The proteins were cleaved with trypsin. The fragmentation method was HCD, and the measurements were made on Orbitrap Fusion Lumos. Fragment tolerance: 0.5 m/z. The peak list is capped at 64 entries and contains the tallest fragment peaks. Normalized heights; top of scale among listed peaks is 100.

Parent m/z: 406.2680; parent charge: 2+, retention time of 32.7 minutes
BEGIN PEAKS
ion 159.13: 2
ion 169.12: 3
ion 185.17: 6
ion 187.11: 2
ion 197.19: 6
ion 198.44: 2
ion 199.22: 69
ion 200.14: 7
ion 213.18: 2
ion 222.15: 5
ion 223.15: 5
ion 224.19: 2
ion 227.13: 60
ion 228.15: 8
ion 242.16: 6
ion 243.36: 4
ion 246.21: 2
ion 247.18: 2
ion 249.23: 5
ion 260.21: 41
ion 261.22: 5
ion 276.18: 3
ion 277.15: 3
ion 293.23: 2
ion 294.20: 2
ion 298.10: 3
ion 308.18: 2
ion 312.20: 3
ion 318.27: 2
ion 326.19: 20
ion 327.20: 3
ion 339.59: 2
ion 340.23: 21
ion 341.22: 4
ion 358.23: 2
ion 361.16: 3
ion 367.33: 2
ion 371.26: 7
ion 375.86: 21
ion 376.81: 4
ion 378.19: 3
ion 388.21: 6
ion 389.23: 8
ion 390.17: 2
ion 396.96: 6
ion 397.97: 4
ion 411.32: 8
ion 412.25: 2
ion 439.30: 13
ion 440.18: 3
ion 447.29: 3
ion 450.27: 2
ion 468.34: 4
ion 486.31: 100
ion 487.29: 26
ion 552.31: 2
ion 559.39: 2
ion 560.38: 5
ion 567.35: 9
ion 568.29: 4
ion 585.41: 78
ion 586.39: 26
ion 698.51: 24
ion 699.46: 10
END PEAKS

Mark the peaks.
y2 260.21
y3 389.23
y4 486.31
y5 585.41
y6 698.51
b2 227.13
b3 326.19
b5 552.31
y2-H2O 242.16
y3-H2O 371.26
y4-H2O 468.34
y5-H2O 567.35
b3-H2O 308.18
a2 199.22
y3 13C 390.17
y4 13C 487.29
y5 13C 586.39
y6 13C 699.46

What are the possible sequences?
IIVPEIK
Assignment confidence: very strong, 99%
Alternatives: none close